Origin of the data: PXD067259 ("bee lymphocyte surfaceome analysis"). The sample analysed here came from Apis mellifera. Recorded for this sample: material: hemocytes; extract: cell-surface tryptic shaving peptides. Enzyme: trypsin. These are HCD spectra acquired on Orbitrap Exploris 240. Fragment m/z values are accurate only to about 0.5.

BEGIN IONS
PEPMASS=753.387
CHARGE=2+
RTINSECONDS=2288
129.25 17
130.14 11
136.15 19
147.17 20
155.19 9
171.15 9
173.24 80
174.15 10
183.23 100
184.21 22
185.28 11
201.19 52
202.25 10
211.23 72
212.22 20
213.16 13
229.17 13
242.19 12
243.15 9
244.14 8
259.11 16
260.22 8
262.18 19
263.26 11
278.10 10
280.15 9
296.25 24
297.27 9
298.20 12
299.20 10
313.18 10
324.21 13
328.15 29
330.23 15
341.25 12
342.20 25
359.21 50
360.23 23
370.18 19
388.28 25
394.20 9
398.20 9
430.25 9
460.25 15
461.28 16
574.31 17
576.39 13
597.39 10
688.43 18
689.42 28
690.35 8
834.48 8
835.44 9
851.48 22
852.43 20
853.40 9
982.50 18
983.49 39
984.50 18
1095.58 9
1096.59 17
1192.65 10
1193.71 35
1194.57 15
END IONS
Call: LSLPLMYNNTPDK
Estimated confidence: very high, 99%
Molecular formula: C67H108N16O21S | Theoretical neutral mass: 1504.7596 Da | Backbone bonds with an ion: 11 of 12 | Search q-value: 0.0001 | From protein: 3-hydroxyacyl-CoA dehydrogenase type-2 (725274, A0A7M7G1R7) | Protein positions: 124-136 | Measured neutral mass: 1504.759 Da | Stretches of unproven order: L1-S2
Explained peaks:
129.25,y1-18
136.15,immonium Y
147.17,y1
173.24,a2
183.23,b2-18
201.19,b2
262.18,y2
296.25,b3-18
341.25,y3-18
342.20,y3-17
359.21,y3
460.25,y4
574.31,y5
688.43,y6
851.48,y7
982.50,y8
1095.58,y9
1192.65,y10